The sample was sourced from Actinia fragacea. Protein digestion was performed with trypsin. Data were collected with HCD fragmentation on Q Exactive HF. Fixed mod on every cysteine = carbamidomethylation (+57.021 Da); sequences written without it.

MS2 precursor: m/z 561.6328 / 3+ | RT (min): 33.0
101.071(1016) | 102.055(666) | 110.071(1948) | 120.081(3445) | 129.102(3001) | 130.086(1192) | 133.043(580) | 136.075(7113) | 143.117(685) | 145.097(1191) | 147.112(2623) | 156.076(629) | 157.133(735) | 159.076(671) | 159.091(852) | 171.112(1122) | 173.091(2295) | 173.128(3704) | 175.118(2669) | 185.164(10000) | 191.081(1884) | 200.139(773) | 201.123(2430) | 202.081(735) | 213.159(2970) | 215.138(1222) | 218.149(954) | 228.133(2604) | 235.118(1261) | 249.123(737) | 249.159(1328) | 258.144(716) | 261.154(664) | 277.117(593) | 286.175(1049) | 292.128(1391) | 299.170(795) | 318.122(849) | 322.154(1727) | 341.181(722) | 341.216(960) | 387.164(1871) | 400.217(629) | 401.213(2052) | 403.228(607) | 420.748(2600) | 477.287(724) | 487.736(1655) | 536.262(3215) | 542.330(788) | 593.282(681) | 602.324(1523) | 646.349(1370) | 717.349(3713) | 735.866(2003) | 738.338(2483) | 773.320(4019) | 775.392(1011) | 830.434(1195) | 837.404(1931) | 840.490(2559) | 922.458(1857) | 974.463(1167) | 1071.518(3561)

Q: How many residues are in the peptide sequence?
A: Length: 16 residues.

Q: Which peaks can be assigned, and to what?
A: 147.112: y1, 218.149: y2, 145.097: y3²⁺, 403.228: y4, 738.338: y7, 837.404: y8, 974.463: y9, 487.736: y9²⁺, 1071.518: y10, 536.262: y10²⁺, 593.282: y11²⁺, 735.866: y14²⁺, 213.159: b2, 129.102: y1-H2O, 130.086: y1-NH3, 200.139: y2-H2O, 201.123: y2-NH3, 185.164: a2, 173.091: TA internal, 228.133: LN internal, 235.118: PH internal, 286.175: TAL internal, 299.170: ALN internal, 400.217: TALN internal, 110.071: immonium H, 136.075: immonium Y

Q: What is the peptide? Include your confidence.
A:
#1 LVTALNPHVGYDNAAK - near certain, 99%

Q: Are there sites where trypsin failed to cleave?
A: None.

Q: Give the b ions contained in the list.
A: b2.

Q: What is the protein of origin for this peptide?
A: fumarate hydratase (LOC116294387, A0A6P8HN98, Actinia tenebrosa), residues 443 to 458.

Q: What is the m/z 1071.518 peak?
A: Peak m/z 1071.518 -> y10: the last 10 residues (PHVGYDNAAK), charge 1+.